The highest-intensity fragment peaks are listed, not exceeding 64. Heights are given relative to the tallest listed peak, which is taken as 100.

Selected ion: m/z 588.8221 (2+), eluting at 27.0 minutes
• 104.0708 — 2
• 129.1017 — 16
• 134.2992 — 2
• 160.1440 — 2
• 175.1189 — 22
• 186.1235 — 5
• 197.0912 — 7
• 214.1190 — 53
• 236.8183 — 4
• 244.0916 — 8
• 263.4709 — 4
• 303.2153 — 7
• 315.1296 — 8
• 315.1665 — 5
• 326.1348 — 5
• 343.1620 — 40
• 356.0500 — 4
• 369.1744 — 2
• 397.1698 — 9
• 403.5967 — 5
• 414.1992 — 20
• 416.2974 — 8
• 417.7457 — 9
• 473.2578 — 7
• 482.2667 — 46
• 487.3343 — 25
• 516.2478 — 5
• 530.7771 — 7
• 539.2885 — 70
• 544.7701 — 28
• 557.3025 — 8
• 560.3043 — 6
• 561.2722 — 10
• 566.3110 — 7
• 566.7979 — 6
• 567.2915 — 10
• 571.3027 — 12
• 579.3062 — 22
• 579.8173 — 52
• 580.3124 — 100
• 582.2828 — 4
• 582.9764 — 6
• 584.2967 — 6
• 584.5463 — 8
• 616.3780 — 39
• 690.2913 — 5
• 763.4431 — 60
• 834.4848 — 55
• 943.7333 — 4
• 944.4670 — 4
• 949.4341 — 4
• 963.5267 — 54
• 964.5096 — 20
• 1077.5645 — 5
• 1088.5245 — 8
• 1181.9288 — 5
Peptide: VNEAFEALKR (confident, 99%)
Modifications: none | Molecular formula: C52H85N15O16 | Theoretical neutral mass: 1175.6299 Da | Error: -0.2 ppm | Share of listed intensity explained: 77% | Measured neutral mass: 1175.630 Da
Peak identities:
• 104.0708 — 2 (?)
• 129.1017 — 16 (?)
• 134.2992 — 2 (?)
• 160.1440 — 2 (?)
• 175.1189 — 22 (y(1))
• 186.1235 — 5 (a(2))
• 197.0912 — 7 (b(2)-NH3)
• 214.1190 — 53 (b(2))
• 236.8183 — 4 (?)
• 244.0916 — 8 (internal NE)
• 263.4709 — 4 (?)
• 303.2153 — 7 (y(2))
• 315.1296 — 8 (internal NEA)
• 315.1665 — 5 (a(3))
• 326.1348 — 5 (b(3)-NH3)
• 343.1620 — 40 (b(3))
• 356.0500 — 4 (?)
• 369.1744 — 2 (?)
• 397.1698 — 9 (b(4)-NH3)
• 403.5967 — 5 (?)
• 414.1992 — 20 (b(4))
• 416.2974 — 8 (y(3))
• 417.7457 — 9 (y(7)++)
• 473.2578 — 7 (y(8)-H2O++)
• 482.2667 — 46 (y(8)++)
• 487.3343 — 25 (y(4))
• 516.2478 — 5 (?)
• 530.7771 — 7 (y(9)-NH3++)
• 539.2885 — 70 (y(9)++)
• 544.7701 — 28 (?)
• 557.3025 — 8 (?)
• 560.3043 — 6 (?)
• 561.2722 — 10 (b(5))
• 566.3110 — 7 (?)
• 566.7979 — 6 (?)
• 567.2915 — 10 (?)
• 571.3027 — 12 (?)
• 579.3062 — 22 (?)
• 579.8173 — 52 (precursor-H2O++)
• 580.3124 — 100 (precursor-NH3++)
• 582.2828 — 4 (?)
• 582.9764 — 6 (?)
• 584.2967 — 6 (?)
• 584.5463 — 8 (?)
• 616.3780 — 39 (y(5))
• 690.2913 — 5 (?)
• 763.4431 — 60 (y(6))
• 834.4848 — 55 (y(7))
• 943.7333 — 4 (?)
• 944.4670 — 4 (?)
• 949.4341 — 4 (?)
• 963.5267 — 54 (y(8))
• 964.5096 — 20 (?)
• 1077.5645 — 5 (y(9))
• 1088.5245 — 8 (?)
• 1181.9288 — 5 (?)

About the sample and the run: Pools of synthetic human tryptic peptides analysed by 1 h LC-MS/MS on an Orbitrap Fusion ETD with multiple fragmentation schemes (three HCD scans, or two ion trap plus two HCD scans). Experimental condition: run type: standard. Fragmented using HCD. No biological sample was used; the peptides were synthesised.